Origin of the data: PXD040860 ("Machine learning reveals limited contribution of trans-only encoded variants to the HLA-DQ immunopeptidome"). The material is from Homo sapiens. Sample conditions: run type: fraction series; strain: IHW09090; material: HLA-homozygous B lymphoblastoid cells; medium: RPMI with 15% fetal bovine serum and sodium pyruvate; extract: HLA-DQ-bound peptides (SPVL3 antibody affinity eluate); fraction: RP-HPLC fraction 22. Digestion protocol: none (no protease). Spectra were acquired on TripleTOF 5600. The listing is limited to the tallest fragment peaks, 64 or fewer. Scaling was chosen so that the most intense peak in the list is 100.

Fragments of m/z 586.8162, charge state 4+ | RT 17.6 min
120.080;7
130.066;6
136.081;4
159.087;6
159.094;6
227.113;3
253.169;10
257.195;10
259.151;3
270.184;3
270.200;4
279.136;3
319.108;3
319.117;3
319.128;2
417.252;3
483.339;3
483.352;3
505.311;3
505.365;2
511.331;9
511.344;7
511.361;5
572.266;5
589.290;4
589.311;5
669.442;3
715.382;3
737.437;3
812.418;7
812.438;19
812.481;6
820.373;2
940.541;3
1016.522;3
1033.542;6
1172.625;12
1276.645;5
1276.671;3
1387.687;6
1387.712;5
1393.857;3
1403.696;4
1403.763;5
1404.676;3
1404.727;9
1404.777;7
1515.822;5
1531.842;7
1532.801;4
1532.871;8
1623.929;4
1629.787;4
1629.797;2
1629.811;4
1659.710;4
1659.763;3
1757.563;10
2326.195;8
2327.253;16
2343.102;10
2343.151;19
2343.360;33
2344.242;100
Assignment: IRIQWDKQSRPSFINRWN
Match confidence: very likely, 90%
Not ruled out: none
Chemical formula: C106H162N34O27 | Calculated mass: 2343.2349 Da | Mass error: +0.4 ppm | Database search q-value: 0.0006 | Organism: Homo sapiens | Precursor neutral mass: 2343.236 Da
Ions assigned:
* 589.290 = y4
* 1033.542 = y8
* 1276.645 = y10
* 1404.727 = y11
* 1532.801 = y12
* 511.331 = b4
* 812.438 = b6
* 940.541 = b7
* 572.266 = y4-17
* 1387.687 = y11-17
* 1629.811 = y13-18
* 253.169 = b2-17
* 483.339 = a4
* 1172.625 = p(2+)
* 2344.242 = p
* 120.080 = immonium F
* 159.094 = immonium W